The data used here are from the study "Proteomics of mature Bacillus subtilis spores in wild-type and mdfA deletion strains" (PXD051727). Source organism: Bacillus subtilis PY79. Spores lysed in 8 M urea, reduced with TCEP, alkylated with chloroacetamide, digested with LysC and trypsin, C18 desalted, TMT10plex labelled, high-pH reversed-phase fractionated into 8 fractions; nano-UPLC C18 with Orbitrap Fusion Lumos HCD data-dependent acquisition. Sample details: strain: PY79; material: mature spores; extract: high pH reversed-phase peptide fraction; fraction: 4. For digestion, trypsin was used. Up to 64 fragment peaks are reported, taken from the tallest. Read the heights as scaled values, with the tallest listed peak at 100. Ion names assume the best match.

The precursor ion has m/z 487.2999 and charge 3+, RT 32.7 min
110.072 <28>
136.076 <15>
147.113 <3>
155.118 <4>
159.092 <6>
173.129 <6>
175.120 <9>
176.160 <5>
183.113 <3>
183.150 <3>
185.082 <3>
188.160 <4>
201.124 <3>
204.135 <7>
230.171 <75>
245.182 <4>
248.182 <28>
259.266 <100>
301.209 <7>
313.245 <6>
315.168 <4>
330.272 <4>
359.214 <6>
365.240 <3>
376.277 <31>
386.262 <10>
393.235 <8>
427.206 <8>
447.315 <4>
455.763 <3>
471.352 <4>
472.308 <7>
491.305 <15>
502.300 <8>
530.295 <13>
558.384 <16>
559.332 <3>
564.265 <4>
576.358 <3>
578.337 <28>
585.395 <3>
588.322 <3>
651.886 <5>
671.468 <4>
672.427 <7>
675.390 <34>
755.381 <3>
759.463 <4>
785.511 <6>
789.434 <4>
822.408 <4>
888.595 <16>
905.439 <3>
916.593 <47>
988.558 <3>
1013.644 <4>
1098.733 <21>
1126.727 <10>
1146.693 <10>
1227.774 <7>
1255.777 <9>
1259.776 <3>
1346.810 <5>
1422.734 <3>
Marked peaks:
230.171	intact tag
675.390	y4
376.277	y1
578.337	y3
558.384	internal SIK(+229.16)
491.305	y2
1146.693	y6
672.427	internal SIK(+229.16)N
173.129	a2
785.511	b5
1346.810	y8
671.468	b4
789.434	y5
585.395	internal IK(+229.16)N
201.124	b2
183.113	b2-H2O
1259.776	y7
Assignment: ISIK(+229.16)NPSDK(+229.16), probability 0.99
Modified residues: a TMT 6/10/11-plex tag on K4 and a TMT 6/10/11-plex tag on K9
Chemical formula: C59[13C]8H116N14[15N]2O19
Monoisotopic mass: 1458.8812 Da
Error: -2.3 ppm
Observed mass: 1458.878 Da